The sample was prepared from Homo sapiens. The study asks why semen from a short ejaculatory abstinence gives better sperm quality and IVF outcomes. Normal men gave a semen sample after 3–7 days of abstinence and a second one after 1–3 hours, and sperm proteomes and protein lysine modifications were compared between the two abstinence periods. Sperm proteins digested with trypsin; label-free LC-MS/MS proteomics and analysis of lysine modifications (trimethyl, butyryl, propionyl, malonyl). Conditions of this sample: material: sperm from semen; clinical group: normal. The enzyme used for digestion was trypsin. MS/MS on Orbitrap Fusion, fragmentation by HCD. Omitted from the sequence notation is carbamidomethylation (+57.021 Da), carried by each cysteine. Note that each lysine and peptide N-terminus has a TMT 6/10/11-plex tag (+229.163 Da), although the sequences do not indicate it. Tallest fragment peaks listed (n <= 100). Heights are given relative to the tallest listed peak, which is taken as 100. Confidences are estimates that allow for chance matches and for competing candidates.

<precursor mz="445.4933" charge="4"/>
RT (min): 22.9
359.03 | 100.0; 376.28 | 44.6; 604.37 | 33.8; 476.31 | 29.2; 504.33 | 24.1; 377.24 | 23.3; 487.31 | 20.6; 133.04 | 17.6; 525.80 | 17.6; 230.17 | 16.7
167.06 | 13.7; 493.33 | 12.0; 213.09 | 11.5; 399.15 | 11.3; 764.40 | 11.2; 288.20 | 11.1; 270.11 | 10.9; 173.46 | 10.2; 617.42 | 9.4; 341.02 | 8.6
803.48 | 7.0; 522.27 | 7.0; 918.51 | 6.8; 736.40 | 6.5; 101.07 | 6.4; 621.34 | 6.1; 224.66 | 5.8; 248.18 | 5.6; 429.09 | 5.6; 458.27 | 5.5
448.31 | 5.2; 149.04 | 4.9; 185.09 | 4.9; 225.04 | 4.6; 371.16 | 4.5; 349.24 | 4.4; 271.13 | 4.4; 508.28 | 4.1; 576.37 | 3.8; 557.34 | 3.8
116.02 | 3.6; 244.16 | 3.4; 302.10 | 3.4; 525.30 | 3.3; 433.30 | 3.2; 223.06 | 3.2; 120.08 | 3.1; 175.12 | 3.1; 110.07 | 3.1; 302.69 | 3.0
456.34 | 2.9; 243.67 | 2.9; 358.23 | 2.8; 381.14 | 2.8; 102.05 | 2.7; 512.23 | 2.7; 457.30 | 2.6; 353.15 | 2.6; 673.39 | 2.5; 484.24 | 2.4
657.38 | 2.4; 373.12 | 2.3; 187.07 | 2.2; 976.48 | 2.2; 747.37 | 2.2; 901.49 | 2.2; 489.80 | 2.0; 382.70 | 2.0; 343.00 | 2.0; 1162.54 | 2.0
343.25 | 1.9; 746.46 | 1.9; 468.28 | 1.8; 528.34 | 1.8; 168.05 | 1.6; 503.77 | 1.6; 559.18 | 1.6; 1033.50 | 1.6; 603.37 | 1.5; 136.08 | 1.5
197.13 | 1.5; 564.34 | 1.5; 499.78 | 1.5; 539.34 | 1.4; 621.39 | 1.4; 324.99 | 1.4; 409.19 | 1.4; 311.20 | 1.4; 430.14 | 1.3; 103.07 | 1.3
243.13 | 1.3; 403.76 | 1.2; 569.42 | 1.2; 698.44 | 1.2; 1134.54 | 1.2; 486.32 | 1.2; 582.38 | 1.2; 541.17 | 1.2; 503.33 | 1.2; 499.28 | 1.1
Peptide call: FVQCPDGELQK
P(correct): 99%
Modifications: only the fixed ones
Calculated monoisotopic mass: 1777.9439 Da
Error: +0.1 ppm
Share of listed intensity explained: 50%
Bonds covered: 10 of 10
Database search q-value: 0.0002
From protein: RuvB-like 2 (RUVBL2, Q9Y230)
Protein positions: 224-234
Species: Homo sapiens
Measured neutral mass: 1777.944 Da
Residues the ladder does not order: none
Matched peaks:
101.07: imm. Q
102.05: imm. E
120.08: imm. F
133.04: imm. C(cam)
230.17: intact tag
244.16: y2-17(2+)
270.11: int(PDG)
302.10: int(DGE)
349.24: a1
373.12: int(CPD)
376.28: y1
377.24: b1
399.15: int(PDGE)
430.14: int(CPDG)
448.31: a2
476.31: b2
486.32: y2-18
487.31: y2-17
499.28: y7-18(2+)
504.33: y2
508.28: y7(2+)
512.23: int(PDGEL)
576.37: a3
604.37: b3
617.42: y3
736.40: a4
746.46: y4
747.37: b4-17
764.40: b4
803.48: y5
901.49: y6-17
918.51: y6
976.48: b6
1033.50: b7
1134.54: a8
1162.54: b8